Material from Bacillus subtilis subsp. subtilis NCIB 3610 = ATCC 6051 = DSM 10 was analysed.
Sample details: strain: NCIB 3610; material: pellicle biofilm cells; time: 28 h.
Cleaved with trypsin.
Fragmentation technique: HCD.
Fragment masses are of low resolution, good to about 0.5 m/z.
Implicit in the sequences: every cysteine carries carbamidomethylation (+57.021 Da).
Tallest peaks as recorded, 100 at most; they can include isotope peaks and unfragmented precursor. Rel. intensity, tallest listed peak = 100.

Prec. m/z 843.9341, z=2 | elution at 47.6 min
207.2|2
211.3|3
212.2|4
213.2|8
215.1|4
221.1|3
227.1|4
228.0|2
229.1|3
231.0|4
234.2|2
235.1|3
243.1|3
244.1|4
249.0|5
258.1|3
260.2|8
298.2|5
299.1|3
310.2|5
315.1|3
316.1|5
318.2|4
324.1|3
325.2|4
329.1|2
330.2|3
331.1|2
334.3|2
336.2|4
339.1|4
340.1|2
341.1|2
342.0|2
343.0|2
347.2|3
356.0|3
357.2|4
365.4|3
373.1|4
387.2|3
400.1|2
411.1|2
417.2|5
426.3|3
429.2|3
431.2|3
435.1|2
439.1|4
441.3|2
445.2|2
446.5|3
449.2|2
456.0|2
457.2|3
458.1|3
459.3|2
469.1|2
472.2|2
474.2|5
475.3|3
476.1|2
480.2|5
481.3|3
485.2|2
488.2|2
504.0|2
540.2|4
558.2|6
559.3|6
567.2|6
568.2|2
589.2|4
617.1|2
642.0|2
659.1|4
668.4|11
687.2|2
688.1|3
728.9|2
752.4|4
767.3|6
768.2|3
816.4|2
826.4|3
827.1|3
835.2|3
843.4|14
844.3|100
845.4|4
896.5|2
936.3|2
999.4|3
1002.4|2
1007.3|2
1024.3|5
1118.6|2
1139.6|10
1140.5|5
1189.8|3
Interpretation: VSFTLDQEVTSGLYK (confident, 99%)
Modifications: none
Monoisotopic mass: 1685.8512 Da
Precursor error: +1.4 ppm
Backbone bonds with an ion: 10 of 14
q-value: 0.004
Source protein: Plipastatin synthase subunit C (ppsC, P39847)
Position in protein: 1268-1282
Protein's organism: Bacillus subtilis
Observed mass: 1685.854 Da
Order not fixed by the main ion series: V1-F3, G12-L13, Y14-K15
Annotated peaks:
m/z 310.2: y2
m/z 316.1: b3-H2O
m/z 334.3: b3
m/z 417.2: b4-H2O
m/z 435.1: b4
m/z 480.2: y4
m/z 567.2: y5
m/z 568.2: y5 isotope
m/z 668.4: y6
m/z 767.3: y7
m/z 768.2: y7 isotope
m/z 835.2: precursor-H2O++
m/z 896.5: y8
m/z 1002.4: b9-NH3
m/z 1024.3: y9
m/z 1139.6: y10
m/z 1140.5: y10 isotope